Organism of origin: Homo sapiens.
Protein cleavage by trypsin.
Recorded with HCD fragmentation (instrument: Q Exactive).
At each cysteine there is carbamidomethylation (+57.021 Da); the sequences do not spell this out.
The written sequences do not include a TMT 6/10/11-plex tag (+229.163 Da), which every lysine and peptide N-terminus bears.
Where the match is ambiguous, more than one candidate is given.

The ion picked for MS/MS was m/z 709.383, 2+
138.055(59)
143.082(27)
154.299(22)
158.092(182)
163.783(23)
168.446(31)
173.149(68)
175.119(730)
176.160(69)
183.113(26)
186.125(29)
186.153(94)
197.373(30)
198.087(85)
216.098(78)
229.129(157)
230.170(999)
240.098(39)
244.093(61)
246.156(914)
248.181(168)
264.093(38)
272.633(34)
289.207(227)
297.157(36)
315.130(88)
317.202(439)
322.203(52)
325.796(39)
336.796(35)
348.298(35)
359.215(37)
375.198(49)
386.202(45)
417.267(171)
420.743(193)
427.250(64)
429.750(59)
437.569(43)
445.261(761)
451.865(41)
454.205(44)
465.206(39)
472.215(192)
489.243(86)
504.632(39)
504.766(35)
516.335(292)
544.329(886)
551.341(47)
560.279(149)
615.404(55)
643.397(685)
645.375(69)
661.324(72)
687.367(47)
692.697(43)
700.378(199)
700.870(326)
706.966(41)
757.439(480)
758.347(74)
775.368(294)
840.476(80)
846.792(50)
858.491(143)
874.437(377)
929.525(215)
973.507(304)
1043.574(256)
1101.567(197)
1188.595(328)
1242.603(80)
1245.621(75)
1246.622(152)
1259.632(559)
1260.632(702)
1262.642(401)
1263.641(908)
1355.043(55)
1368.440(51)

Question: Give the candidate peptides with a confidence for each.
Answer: SQVVNTANEAR 0.99

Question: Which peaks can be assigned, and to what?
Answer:
* 158.092 = y1-NH3
* 175.119 = y1
* 198.087 = internal NT-H2O
* 216.098 = internal NT
* 229.129 = y2-NH3
* 230.170 = whole tag
* 244.093 = internal NE
* 246.156 = y2
* 289.207 = a1
* 315.130 = internal ANE
* 317.202 = b1
* 375.198 = y3
* 386.202 = internal VNTA
* 417.267 = a2
* 427.250 = b2-H2O
* 445.261 = b2
* 472.215 = y4-NH3
* 489.243 = y4
* 516.335 = a3
* 544.329 = b3
* 560.279 = y5
* 615.404 = a4
* 643.397 = b4
* 661.324 = y6
* 700.378 = p-H2O++
* 700.870 = p-NH3++
* 757.439 = b5
* 758.347 = y7-NH3
* 775.368 = y7
* 840.476 = b6-H2O
* 858.491 = b6
* 874.437 = y8
* 929.525 = b7
* 973.507 = y9
* 1043.574 = b8
* 1101.567 = y10

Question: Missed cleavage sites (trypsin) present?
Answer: Count: 0.

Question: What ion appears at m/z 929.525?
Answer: The identity of the m/z 929.525 peak is b7: the first 7 residues (SQVVNTA), charge 1+.